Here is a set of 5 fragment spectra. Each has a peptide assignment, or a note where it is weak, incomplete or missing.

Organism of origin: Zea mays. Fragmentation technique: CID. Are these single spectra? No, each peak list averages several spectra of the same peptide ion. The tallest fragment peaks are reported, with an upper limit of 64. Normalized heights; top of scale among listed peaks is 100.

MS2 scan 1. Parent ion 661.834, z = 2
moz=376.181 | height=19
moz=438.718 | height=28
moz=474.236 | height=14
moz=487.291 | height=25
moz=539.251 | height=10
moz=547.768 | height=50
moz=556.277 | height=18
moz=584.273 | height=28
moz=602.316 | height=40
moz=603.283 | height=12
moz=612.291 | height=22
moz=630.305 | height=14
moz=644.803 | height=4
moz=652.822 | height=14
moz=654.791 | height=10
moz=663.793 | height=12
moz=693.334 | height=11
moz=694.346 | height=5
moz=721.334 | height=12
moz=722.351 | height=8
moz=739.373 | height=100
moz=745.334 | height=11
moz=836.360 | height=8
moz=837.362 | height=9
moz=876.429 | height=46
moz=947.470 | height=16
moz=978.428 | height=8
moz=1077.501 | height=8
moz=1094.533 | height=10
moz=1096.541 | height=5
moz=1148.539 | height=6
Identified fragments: b3 376.181, y8(2+) 438.718, y9(2+) 474.236, y5 487.291, b10(2+) 539.251, y10(2+) 547.768, a5 556.277, b5 584.273, y6 602.316, y11-H2O(2+) 603.283, y11(2+) 612.291, parent-H2O(2+) 652.822, a6 693.334, a6 13C 694.346, b6 721.334, y7-NH3 722.351, y7 739.373, b7 836.360, b7 13C 837.362, y8 876.429, y9 947.470, b9 978.428, b10 1077.501, y10 1094.533, b11 1148.539
Candidate: VEFAHHDAAVAR, 99%

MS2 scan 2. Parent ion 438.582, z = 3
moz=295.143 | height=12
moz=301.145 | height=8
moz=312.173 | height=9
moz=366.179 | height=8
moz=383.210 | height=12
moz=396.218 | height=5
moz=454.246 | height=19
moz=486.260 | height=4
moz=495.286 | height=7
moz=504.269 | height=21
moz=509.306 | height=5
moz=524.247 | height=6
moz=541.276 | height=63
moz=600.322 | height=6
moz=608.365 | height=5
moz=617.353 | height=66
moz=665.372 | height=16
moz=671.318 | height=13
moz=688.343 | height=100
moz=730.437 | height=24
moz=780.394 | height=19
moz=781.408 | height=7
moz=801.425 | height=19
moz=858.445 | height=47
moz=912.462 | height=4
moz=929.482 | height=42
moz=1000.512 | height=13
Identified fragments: y2-NH3 295.143, int TAAG 301.145, y2 312.173, y3-NH3 366.179, y3 383.210, y4 454.246, b6-H2O 495.286, y5-NH3 524.247, y5 541.276, b7-H2O 608.365, y6-NH3 671.318, y6 688.343, y7 801.425, y8 858.445, y9-NH3 912.462, y9 929.482, y10 1000.512
Candidate: VLTAAGIFSAAHR, 99%

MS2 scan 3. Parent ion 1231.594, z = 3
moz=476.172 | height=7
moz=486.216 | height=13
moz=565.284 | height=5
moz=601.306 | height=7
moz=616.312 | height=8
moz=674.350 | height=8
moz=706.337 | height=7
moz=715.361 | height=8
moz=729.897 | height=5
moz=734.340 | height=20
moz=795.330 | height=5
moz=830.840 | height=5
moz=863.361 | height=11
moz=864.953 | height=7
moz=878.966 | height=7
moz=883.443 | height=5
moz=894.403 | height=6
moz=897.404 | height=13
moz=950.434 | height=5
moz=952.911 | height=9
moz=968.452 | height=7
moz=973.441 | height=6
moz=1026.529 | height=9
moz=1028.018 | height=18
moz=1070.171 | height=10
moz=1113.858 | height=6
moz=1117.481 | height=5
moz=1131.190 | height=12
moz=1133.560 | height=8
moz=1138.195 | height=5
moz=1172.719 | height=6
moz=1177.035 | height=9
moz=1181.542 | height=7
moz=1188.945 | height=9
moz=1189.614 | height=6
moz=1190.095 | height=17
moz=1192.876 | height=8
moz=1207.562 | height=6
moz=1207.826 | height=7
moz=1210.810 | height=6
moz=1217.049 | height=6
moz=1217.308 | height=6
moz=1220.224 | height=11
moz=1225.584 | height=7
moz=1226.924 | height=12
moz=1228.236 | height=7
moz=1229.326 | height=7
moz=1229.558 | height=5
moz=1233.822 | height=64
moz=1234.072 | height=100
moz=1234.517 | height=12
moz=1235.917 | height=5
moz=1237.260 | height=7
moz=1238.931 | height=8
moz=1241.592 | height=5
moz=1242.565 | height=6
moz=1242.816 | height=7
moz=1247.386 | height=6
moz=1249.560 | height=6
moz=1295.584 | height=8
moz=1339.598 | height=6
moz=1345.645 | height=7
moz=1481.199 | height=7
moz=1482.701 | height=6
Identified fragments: b4 486.216, y12(2+) 616.312, a6 706.337, b6 734.340, y17(2+) 878.966, b7 897.404, b8-H2O 950.434, b8 968.452, y22(2+) 1189.614, parent-H2O(3+) 1225.584, b22(2+) 1295.584
Candidate: VWAETFYAM[Oxidation]AENNVM[Oxidation]FEGILLKPSM[Oxidation]VTPGAEAK, 90%

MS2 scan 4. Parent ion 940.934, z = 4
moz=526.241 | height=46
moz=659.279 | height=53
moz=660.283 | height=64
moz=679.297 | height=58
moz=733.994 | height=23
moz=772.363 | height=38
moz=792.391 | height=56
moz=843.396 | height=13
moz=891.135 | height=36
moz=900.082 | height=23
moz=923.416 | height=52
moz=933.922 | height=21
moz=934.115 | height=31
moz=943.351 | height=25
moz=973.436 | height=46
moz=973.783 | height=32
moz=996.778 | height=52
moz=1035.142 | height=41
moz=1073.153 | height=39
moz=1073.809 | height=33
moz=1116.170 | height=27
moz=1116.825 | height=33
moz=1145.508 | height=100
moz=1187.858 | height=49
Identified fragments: b5-H2O 526.241, b6 659.279, y6 679.297, b7 772.363, y7 792.391, b8 843.396, y8 923.416, y27(3+) 973.436, y27(3+) 13C 973.783, y30(3+) 1073.153, y31(3+) 1116.170
Candidate: VVESEDIAEN[Deamidated]TGLGFPHTSHC[Carbamidomethyl]LASGDIMISC[Carbamidomethyl]LGDK, 60%

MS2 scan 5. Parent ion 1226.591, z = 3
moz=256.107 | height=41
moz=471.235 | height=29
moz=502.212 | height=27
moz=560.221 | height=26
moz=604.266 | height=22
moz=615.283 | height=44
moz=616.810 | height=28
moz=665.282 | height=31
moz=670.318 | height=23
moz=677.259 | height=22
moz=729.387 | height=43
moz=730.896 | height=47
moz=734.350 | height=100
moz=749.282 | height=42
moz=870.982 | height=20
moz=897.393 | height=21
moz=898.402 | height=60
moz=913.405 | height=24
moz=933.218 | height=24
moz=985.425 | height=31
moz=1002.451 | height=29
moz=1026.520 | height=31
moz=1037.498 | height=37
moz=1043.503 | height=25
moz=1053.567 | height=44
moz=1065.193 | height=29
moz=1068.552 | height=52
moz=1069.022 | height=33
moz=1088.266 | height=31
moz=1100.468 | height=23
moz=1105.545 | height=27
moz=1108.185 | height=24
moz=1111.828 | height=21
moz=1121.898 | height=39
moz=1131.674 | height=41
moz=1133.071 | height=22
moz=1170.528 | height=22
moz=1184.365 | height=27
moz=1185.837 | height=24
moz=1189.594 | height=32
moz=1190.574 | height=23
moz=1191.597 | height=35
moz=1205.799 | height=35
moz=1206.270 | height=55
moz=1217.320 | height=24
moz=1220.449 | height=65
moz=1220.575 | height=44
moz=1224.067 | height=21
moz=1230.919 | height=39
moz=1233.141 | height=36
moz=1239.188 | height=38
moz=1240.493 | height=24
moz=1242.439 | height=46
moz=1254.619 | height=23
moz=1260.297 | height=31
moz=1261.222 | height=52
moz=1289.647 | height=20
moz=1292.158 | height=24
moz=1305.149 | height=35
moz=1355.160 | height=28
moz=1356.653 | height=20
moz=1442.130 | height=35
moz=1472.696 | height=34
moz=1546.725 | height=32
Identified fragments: y14(2+) 729.387, b6 734.350, b7 897.393, y21(2+) 1133.071, b10 1170.528, parent-H2O(3+) 1220.575, y23(2+) 1254.619, y27(2+) 1472.696
Candidate: VWAETFYAMAENN[Deamidated]VM[Oxidation]FEGILLKPSM[Oxidation]VTPGAEAK, 40%; alternatively VWAETFYAMAEN[Deamidated]NVM[Oxidation]FEGILLKPSM[Oxidation]VTPGAEAK, 15%
Same sequence; the site is what is uncertain.